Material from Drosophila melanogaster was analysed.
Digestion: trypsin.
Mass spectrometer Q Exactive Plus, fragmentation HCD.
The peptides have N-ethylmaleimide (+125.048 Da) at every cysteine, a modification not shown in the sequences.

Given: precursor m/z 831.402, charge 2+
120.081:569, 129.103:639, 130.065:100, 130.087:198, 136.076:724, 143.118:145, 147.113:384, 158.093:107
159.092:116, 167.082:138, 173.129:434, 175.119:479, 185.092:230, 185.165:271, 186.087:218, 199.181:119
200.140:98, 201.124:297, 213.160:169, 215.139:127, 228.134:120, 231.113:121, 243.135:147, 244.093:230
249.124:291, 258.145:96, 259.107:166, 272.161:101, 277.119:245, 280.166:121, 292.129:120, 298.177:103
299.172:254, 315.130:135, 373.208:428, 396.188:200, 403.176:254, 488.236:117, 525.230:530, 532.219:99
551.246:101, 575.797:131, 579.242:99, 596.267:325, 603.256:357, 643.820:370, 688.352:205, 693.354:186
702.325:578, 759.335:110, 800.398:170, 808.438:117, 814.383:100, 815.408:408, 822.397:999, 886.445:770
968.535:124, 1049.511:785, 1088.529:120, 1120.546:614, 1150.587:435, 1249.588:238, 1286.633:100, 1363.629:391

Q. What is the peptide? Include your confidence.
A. QGLNEAYAIVAECR - 99%

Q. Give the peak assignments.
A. 175.119 = y1, 403.176 = y2, 532.219 = y3, 603.256 = y4, 702.325 = y5, 815.408 = y6, 886.445 = y7, 1049.511 = y8, 1120.546 = y9, 1249.588 = y10, 1363.629 = y11, 186.087 = b2, 299.172 = b3, 396.188 = b4-NH3, 525.230 = b5-NH3, 596.267 = b6-NH3, 759.335 = b7-NH3, 158.093 = a2, 822.397 = prec-H2O++, 185.165 = internal IV-CO, 200.140 = internal LN-CO, 213.160 = internal IV, 228.134 = internal LN, 244.093 = internal NE, 315.130 = internal NEA, 136.076 = immonium Y

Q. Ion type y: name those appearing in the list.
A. y1, y2, y3, y4, y5, y6, y7, y8, y9, y10 and y11.

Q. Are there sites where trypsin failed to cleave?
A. Count: 0.

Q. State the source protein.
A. Nuclear pore complex protein Nup214 (Nup214, Q9W1X4), residues 674 to 687.

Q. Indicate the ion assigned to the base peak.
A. Peak m/z 822.397 -> prec-H2O++: the whole peptide after loss of water.